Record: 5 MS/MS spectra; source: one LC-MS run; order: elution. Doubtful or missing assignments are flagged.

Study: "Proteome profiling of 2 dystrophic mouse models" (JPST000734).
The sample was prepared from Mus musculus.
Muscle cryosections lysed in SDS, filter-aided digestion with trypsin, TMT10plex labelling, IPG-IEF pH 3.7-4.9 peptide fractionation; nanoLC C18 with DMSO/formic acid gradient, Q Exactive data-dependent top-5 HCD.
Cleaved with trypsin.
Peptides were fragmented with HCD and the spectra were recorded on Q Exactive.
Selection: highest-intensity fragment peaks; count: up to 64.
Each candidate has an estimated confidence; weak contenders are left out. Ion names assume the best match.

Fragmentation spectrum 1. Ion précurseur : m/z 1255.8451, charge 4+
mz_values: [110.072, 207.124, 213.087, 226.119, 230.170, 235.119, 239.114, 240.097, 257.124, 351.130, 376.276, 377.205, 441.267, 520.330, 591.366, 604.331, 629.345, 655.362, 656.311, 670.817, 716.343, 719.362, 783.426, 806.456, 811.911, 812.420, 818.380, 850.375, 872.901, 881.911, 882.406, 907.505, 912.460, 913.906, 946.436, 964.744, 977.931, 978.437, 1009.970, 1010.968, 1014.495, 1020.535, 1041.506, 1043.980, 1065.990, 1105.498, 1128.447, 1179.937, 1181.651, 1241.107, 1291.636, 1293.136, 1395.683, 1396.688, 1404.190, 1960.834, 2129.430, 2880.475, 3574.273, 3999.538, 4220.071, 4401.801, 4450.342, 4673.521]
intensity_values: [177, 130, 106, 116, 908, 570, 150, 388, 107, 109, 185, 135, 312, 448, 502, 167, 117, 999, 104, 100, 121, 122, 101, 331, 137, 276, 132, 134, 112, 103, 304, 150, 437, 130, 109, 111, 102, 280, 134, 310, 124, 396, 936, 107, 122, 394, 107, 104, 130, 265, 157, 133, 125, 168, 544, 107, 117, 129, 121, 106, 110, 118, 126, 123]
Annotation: imm H at 110.072; tag ion at 230.170; internal-QAG at 257.124; y1 at 376.276; b1 at 377.205; b2-CH4SO at 441.267; y3 at 520.330; y4 at 591.366; b3 at 604.331; b4-CH4SO at 655.362; b4 at 719.362; y6 at 806.456; y7 at 907.505; b6-CH4SO at 912.460; b13(2+) at 913.906; b14(2+) at 977.931; b14(2+) iso1 at 978.437; b7-CH4SO at 1041.506; b7 at 1105.498; y19(2+) at 1241.107; y20(2+) at 1291.636; y22-NH3(2+) at 1395.683; y22(2+) at 1404.190
Best match: [+229.1629]-M[+15.9949]QVDQEEPHTEEQQQQPQTPAENK[+229.1629]AESEEMETSQAGSK[+229.1629] selected as M+3, 70%; alternatively [+229.1629]-M[+15.9949]QVDQEEPHTEEQQQQ[+0.9840]PQTPAENK[+229.1629]AESEEMETSQAGSK[+229.1629] selected as M+2, 5%; alternatively [+229.1629]-M[+15.9949]QVDQEEPHTEEQQ[+0.9840]QQPQTPAENK[+229.1629]AESEEMETSQAGSK[+229.1629] selected as M+2, 5%
A deamidated peptide is hard to tell from a heavier isotope of the unmodified one.
Protein: Heat shock 70 kDa protein 4 (Hspa4, Q61316); Protein's organism: Mus musculus

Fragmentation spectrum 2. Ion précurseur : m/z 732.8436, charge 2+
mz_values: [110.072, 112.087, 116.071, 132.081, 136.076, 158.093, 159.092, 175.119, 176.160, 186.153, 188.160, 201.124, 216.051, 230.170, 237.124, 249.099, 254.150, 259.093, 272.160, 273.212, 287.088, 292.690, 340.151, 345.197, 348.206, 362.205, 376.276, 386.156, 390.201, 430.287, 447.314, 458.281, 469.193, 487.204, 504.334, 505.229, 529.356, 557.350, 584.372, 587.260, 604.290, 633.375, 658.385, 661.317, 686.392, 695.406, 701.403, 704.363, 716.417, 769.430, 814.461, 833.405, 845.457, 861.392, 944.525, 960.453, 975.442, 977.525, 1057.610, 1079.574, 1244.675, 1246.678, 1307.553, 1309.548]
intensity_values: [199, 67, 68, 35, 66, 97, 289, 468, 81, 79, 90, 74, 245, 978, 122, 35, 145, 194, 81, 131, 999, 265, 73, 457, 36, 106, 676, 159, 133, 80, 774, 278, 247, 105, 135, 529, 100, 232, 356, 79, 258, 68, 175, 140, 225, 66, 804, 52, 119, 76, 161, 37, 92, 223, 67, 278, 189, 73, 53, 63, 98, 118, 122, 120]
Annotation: imm R-NH3 at 112.087; y1-NH3 at 158.093; imm W at 159.092; y1 at 175.119; tag ion at 230.170; a1 at 362.205; b1 at 390.201; b2 at 505.229; y4-NH3 at 587.260; b4 at 661.317; a6 at 833.405; b6 at 861.392; y8 at 960.453; b7 at 975.442
Best match: [+229.1629]-C[+57.0215]DVGAENWQ[+0.9840]R, 98%
Elemental formula: C58[13C]4H94N17[15N]O21S; Protein: Myomesin-1 (Myom1, Q62234); Protein's organism: Mus musculus

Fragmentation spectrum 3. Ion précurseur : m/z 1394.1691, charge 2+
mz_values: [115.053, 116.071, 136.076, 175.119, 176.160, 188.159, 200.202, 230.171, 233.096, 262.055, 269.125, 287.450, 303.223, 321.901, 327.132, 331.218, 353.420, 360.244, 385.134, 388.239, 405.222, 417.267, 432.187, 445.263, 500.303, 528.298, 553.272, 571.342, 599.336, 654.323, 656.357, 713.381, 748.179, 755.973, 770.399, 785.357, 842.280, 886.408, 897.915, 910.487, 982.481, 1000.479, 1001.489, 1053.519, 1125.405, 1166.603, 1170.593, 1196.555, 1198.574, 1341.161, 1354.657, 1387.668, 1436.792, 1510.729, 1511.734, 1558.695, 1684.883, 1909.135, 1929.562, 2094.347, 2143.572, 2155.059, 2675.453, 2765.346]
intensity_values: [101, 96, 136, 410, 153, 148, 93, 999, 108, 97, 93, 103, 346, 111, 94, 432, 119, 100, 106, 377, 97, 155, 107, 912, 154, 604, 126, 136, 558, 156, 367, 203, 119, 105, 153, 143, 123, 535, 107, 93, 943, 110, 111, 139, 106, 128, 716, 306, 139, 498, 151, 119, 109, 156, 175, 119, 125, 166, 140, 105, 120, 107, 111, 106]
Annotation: imm Y at 136.076; y1 at 175.119; tag ion at 230.171; internal-GGGP at 269.125; a1 at 303.223; internal-GGPD at 327.132; b1 at 331.218; a2 at 360.244; b2 at 388.239; a3 at 417.267; b3 at 445.263; b4-CH4SO at 528.298; y4 at 553.272; b5-CH4SO at 599.336; y5 at 654.323; b6-CH4SO at 656.357; b7-CH4SO at 713.381; b8-CH4SO at 770.399; y6 at 785.357; y7 at 886.408; b10-CH4SO at 982.481; b11-CH4SO at 1053.519; b12-CH4SO at 1166.603; b15-NH3 at 1558.695
Best match: [+229.1629]-TGGM[+15.9949]AGGGPDALQ[+0.9840]TDGLRTMTSYQR, 45%; alternatively [+229.1629]-TGGM[+15.9949]AGGGPDALQTDGLRTMTSYQR selected as M+1, 10%
A deamidated peptide is hard to tell from a heavier isotope of the unmodified one.

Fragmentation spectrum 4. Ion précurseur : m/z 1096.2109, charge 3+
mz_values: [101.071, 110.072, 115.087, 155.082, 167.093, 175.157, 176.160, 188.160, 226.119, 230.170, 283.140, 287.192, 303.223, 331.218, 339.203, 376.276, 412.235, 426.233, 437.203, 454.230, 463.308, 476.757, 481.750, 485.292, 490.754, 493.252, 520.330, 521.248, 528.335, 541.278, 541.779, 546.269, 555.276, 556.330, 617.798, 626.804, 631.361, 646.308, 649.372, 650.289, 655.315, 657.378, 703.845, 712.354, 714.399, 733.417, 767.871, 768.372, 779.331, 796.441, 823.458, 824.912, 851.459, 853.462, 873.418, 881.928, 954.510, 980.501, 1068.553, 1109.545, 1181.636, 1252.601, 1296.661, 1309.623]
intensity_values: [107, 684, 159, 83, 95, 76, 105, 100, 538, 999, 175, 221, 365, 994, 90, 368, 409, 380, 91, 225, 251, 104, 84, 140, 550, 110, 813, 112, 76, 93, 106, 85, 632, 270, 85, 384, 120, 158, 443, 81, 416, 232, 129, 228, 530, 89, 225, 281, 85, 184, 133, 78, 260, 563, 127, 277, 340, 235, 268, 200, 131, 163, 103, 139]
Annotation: imm Q at 101.071; imm H at 110.072; internal-PG at 155.082; internal-PQ at 226.119; tag ion at 230.170; internal-GPQ at 283.140; a1 at 303.223; b1 at 331.218; internal-PQL at 339.203; y1 at 376.276; b7(2+) at 426.233; internal-PQLD at 454.230; y2 at 463.308; b8-H2O(2+) at 481.750; b3 at 485.292; b8(2+) at 490.754; y3 at 520.330; internal-PGATGH at 521.248; a4 at 528.335; b9-H2O(2+) at 546.269; b9(2+) at 555.276; b4 at 556.330; b10-H2O(2+) at 617.798; b10(2+) at 626.804; y4-H2O at 631.361; b11-H2O(2+) at 646.308; y4 at 649.372; b11(2+) at 655.315; b5 at 657.378; b12(2+) at 703.845; b6 at 714.399; b13(2+) at 767.871; b13(2+) iso1 at 768.372; y5 at 796.441; a7 at 823.458; b7 at 851.459; y6 at 853.462; b15-NH3(2+) at 873.418; b15(2+) at 881.928; y7 at 954.510; b8 at 980.501; y8 at 1068.553; b9 at 1109.545; y9 at 1181.636; b10 at 1252.601; y10 at 1296.661; b11 at 1309.623
Best match: [+229.1629]-TPGATGHEEE[+14.0157]GPQLDVEDLNTGFEGSK[+229.1629], 90%
Elemental formula: C135[13C]8H222N34[15N]2O52; Protein: Isoform 2 of Sarcalumenin (Srl, Q7TQ48-1); Protein's organism: Mus musculus

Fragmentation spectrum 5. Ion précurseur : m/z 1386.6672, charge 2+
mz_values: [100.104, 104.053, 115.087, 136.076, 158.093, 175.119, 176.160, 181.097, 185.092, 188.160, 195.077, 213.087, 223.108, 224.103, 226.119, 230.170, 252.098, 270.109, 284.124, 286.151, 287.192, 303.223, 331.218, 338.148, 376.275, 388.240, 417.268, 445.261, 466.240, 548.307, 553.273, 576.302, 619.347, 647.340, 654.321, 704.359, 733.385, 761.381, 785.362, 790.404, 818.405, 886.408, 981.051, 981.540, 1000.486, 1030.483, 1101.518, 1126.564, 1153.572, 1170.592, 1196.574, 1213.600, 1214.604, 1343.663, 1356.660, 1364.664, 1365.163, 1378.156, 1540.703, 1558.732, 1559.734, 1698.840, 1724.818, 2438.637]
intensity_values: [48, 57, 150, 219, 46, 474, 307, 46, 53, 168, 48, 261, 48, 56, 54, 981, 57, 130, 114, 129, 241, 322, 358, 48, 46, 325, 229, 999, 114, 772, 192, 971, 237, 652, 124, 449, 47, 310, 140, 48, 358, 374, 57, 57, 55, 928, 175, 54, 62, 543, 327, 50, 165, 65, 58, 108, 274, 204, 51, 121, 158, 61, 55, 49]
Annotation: imm M at 104.053; imm Y at 136.076; y1-NH3 at 158.093; y1 at 175.119; internal-PD-CO at 185.092; internal-PD at 213.087; tag ion at 230.170; internal-GPD at 270.109; internal-PDA at 284.124; y2-NH3 at 286.151; a1 at 303.223; b1 at 331.218; b2 at 388.240; a3 at 417.268; b3 at 445.261; y3 at 466.240; a4 at 548.307; y4 at 553.273; b4 at 576.302; a5 at 619.347; b5 at 647.340; y5 at 654.321; b6 at 704.359; a7 at 733.385; b7 at 761.381; y6 at 785.362; a8 at 790.404; b8 at 818.405; y7 at 886.408; b10 at 1030.483; b11 at 1101.518; b12 at 1214.604; y13-NH3 at 1540.703; b15 at 1559.734; y15-NH3 at 1724.818
Best match: [+229.1629]-TGGMAGGGPDALQ[+0.9840]TDGLRTMTSYQR selected as M+1, 90%
Elemental formula: C111[13C]4H188N33[15N]O41S2; Protein: Synaptopodin-2 (Synpo2, Q91YE8); Protein's organism: Mus musculus